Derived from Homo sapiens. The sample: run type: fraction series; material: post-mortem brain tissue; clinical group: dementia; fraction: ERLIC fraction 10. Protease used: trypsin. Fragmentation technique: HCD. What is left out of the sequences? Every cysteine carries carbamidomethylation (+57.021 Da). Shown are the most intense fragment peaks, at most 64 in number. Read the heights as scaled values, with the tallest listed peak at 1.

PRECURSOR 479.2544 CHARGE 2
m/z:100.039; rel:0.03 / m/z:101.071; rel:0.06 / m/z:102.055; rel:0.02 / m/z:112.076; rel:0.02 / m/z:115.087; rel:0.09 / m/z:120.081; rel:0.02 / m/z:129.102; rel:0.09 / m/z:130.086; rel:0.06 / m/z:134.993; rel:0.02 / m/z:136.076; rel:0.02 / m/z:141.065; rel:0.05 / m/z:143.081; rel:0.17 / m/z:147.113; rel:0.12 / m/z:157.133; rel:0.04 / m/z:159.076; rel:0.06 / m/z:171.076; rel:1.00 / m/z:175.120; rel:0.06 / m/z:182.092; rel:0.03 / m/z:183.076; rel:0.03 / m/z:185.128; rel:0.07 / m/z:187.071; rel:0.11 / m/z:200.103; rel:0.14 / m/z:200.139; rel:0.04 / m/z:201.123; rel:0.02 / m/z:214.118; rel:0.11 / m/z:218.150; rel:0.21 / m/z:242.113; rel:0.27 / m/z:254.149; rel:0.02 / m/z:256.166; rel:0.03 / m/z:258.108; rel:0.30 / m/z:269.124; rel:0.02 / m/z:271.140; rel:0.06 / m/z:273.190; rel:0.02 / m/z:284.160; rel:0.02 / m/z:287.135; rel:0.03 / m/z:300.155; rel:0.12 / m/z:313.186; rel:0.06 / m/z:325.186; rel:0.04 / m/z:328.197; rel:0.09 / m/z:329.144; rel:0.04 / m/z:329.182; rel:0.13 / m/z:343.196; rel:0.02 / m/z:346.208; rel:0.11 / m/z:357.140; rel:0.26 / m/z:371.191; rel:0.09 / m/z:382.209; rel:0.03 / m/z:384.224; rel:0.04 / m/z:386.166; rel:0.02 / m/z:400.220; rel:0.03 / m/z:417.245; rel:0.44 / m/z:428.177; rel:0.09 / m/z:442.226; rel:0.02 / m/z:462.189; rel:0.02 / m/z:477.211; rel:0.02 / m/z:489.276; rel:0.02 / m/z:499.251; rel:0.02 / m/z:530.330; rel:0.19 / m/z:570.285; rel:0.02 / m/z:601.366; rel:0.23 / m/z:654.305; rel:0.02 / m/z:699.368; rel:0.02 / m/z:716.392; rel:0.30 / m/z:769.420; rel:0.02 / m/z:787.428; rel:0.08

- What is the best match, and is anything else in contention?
  [Acetyl]-GAADAIAQAK
Posterior probability: 0.99

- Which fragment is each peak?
  100.04 b(1); 101.07 Q immonium; 129.10 y(1)-H2O; 130.09 y(1)-NH3; 143.08 a(2); 147.11 y(1); 157.13 int. AI-CO; 159.08 int. AD-CO; 171.08 b(2); 185.13 int. AI; 187.07 int. AD; 200.10 int. AQ; 200.14 y(2)-H2O; 201.12 y(2)-NH3; 214.12 a(3); 218.15 y(2); 242.11 b(3); 256.17 int. AIA; 258.11 int. AAD; 271.14 int. AQA; 300.16 int. DAI; 313.19 int. IAQ; 328.20 y(3)-H2O; 329.14 a(4); 329.18 y(3)-NH3; 346.21 y(3); 357.14 b(4); 371.19 int. ADAI; 384.22 int. AIAQ; 400.22 y(4)-NH3; 417.25 y(4); 428.18 b(5); 530.33 y(5); 601.37 y(6); 699.37 y(7)-NH3; 716.39 y(7); 769.42 y(8)-H2O; 787.43 y(8)

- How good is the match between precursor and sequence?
  The expected m/z is 479.2536, making the error +1.6 ppm.

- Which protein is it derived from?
  Dihydropyrimidinase-related protein 4 (DPYSL4, O14531), residues 259 to 268.